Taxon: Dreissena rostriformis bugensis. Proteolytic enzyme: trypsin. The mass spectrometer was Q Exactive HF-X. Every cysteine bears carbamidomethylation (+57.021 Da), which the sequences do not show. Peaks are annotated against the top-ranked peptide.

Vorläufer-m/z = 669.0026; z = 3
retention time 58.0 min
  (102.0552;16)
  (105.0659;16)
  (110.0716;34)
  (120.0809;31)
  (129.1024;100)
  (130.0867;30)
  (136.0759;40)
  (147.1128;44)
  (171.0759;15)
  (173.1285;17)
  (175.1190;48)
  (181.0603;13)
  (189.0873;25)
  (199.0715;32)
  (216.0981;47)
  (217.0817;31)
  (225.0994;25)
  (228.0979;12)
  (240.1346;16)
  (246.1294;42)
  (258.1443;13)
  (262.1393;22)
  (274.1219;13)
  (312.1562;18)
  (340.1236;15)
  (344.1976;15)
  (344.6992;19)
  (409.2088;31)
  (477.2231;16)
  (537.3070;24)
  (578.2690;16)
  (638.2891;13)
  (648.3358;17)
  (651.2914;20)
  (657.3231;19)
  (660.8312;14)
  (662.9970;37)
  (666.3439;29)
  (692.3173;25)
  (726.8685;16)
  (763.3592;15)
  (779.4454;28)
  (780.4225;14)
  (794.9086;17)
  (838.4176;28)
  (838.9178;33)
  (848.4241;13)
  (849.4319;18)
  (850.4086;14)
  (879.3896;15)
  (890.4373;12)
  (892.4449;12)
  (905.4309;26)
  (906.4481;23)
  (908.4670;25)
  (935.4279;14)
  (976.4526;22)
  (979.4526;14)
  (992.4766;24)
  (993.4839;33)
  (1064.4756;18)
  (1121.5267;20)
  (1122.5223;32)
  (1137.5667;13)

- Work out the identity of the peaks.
  102.0552: a1, 110.0716: immonium H, 120.0809: immonium F, 129.1024: y1-H2O, 130.0867: y1-NH3, 147.1128: y1, 189.0873: a2, 199.0715: b2-H2O, 217.0817: b2, 262.1393: y2, 312.1562: b3-H2O, 340.1236: int. SHD, 409.2088: y3, 537.3070: y4, 648.3358: y5-H2O, 662.9970: prec-H2O 3+, 666.3439: y5, 794.9086: y13 2+, 838.4176: y14 2+, 838.9178: y14 2+ 13C, 850.4086: b8-H2O, 908.4670: y7, 1137.5667: y9

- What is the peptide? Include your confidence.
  {"ESISHDKATQELEKFDK": "very strong, 99%"}

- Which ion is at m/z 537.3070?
  The signal at m/z 537.3070 is annotated y4: the last 4 residues (KFDK), charge 1+.

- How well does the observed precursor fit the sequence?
  Error +3.0 ppm vs. calculated m/z 669.0006.

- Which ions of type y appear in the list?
  y1, y2, y3, y4, y5, y7, y9, y13 and y14.

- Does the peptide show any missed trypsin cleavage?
  No cut occurred after K7 and K14, so the count is 2.